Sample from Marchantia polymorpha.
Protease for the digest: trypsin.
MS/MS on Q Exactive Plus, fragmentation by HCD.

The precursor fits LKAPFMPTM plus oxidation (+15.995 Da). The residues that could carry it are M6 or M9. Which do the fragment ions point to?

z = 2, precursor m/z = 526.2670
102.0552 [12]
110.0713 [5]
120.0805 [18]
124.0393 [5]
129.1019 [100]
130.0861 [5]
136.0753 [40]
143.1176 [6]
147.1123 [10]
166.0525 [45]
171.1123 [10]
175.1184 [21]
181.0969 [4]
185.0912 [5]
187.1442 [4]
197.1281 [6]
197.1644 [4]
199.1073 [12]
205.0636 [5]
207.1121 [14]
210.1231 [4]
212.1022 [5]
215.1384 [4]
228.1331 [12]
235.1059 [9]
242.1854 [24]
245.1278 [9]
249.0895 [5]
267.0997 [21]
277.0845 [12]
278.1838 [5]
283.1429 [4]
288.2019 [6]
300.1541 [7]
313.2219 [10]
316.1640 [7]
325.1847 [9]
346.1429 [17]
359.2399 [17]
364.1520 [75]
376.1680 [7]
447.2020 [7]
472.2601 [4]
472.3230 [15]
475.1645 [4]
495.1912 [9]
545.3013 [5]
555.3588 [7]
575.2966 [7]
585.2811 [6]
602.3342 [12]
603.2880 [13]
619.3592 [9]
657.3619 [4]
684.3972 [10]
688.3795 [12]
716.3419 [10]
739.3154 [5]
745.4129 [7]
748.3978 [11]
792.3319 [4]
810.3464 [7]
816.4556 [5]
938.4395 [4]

The modification must be on M9, not on M6, to fit y1+ at 166.0525, y2+ at 267.0997 and y3+ at 364.1520. The site is M9: LKAPFMPTM(ox).

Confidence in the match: 99%
Explained peaks: 102.06 = y1-CH4SO+; 120.08 = imm. F; 166.05 = y1+; 197.13 = b4-NH3++; 242.19 = b2+; 249.09 = y2-H2O+; 267.10 = y2+; 300.15 = y3-CH4SO+; 313.22 = b3+; 316.16 = int APF; 346.14 = y3-H2O+; 364.15 = y3+; 376.17 = int PFM; 447.20 = int APFM; 495.19 = y4+; 688.38 = b6+; 739.32 = y6+; 792.33 = y7-H2O+; 810.35 = y7+; 938.44 = y8+